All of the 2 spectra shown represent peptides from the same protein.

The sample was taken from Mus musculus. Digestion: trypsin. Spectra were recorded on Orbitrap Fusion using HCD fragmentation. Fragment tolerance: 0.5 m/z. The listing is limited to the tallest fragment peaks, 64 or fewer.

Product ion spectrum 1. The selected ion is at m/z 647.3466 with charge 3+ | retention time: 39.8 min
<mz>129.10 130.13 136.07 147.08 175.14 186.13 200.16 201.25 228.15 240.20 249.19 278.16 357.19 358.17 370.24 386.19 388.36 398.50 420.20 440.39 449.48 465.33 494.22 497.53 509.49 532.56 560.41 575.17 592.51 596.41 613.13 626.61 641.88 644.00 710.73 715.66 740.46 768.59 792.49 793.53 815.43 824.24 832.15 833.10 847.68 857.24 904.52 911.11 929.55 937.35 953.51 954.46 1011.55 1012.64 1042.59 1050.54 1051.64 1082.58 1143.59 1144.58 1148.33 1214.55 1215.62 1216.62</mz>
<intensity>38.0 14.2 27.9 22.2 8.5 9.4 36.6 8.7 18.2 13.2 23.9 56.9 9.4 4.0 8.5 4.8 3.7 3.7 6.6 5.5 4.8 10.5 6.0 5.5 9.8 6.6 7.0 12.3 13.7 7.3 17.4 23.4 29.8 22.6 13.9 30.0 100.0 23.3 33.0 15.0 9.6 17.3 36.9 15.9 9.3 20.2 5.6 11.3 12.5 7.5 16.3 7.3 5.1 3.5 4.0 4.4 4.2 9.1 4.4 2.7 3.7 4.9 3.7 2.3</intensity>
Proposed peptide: NLEKQIATLHAQVTDMK - 99%
Matched peaks:
y_1-H2O	129.10
y_1	147.08
a_2	200.16
b_2	228.15
y_2	278.16
b_3	357.19
y_8²⁺	465.33
y_4	494.22
b_5-NH3	596.41
y_7 or y_14²⁺	792.49
b_15²⁺	832.15
y_15²⁺	857.24
y_16-H2O²⁺	904.52
y_8	929.55
b_9	1011.55
b_9 isotope	1012.64
y_9	1042.59
y_10	1143.59
y_10 isotope	1144.58
y_11	1214.55
y_11 isotope	1215.62

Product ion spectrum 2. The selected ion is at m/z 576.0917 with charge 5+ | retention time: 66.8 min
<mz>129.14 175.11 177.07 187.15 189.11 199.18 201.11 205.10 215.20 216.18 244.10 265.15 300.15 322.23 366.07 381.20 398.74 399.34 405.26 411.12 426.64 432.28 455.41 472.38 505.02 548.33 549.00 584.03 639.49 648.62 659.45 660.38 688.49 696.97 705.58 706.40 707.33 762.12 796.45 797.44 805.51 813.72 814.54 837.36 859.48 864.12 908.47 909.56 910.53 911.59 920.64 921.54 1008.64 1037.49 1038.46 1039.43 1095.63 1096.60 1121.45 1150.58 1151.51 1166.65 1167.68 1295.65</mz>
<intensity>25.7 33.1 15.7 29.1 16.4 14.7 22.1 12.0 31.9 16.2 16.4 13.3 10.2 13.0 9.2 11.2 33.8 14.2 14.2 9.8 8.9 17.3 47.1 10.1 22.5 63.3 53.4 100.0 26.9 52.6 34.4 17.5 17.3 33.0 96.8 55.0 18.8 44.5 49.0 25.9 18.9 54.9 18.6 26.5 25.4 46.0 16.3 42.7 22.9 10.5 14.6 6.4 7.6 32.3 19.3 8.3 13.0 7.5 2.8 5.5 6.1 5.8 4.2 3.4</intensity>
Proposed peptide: FSKVEDMAELTCLNEASVLHNLKER - 99%
Matched peaks:
y_1	175.11
y_6²⁺	398.74
y_3	432.28
y_8²⁺	505.02
y_9²⁺	548.33
y_10²⁺	584.03
y_11²⁺	648.62
y_5	659.45
y_5 isotope	660.38
y_12²⁺	705.58
y_13²⁺	762.12
y_6	796.45
y_6 isotope	797.44
y_14²⁺	813.72
b_7	837.36
y_15²⁺	864.12
b_8	908.47
y_7	909.56
y_7 isotope	910.53
y_16²⁺	920.64
y_8	1008.64
b_9	1037.49
b_9 isotope	1038.46
y_9	1095.63
y_9 isotope	1096.60
b_10	1150.58
y_11	1295.65

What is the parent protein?
Myosin-9 (Myh9, Q8VDD5).